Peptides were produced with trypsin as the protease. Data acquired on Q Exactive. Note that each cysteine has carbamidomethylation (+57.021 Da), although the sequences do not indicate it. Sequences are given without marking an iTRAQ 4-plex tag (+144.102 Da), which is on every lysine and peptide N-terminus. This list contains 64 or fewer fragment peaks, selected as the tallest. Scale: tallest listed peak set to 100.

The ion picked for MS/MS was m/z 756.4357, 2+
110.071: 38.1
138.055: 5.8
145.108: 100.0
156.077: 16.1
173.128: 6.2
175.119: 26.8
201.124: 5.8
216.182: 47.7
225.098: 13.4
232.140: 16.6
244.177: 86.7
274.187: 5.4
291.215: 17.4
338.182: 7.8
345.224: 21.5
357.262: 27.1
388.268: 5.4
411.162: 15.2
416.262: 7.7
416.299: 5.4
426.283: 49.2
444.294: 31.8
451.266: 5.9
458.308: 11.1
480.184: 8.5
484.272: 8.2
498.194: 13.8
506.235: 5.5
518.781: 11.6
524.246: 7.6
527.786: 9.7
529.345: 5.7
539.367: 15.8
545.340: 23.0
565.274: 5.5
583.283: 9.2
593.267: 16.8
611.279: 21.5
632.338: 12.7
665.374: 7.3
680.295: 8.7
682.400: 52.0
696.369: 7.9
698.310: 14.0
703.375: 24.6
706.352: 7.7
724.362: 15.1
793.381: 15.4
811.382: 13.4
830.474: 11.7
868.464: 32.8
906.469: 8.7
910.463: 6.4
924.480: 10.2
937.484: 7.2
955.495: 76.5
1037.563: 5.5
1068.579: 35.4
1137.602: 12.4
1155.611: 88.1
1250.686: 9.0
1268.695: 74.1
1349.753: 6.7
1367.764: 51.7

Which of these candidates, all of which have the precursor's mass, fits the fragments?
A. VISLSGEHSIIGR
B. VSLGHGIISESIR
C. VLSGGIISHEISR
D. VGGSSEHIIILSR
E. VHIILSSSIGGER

The answer is VISLSGEHSIIGR, option A. Matched fragment ions of the b and y series: 17 for A, 5 for B, 7 for C, 4 for D and 3 for E.

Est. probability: 0.99
Interpreted peaks: immonium H (110.071), tag ion (145.108), internal-IS-CO (173.128), y1 (175.119), internal-IS (201.124), a1 (216.182), internal-HS (225.098), y2 (232.140), b1 (244.177), internal-HSI (338.182), y3 (345.224), b2 (357.262), internal-SGEH (411.162), a3 (416.299), b3-H2O (426.283), b3 (444.294), internal-HSII (451.266), y4 (458.308), b8++ (484.272), b9-H2O++ (518.781), b9++ (527.786), b4-H2O (539.367), y5 (545.340), y6-NH3 (665.374), y6 (682.400), b7 (830.474), y8 (868.464), y9-H2O (937.484), y9 (955.495), y10 (1068.579), y11-H2O (1137.602), y11 (1155.611), y12-H2O (1250.686), y12 (1268.695)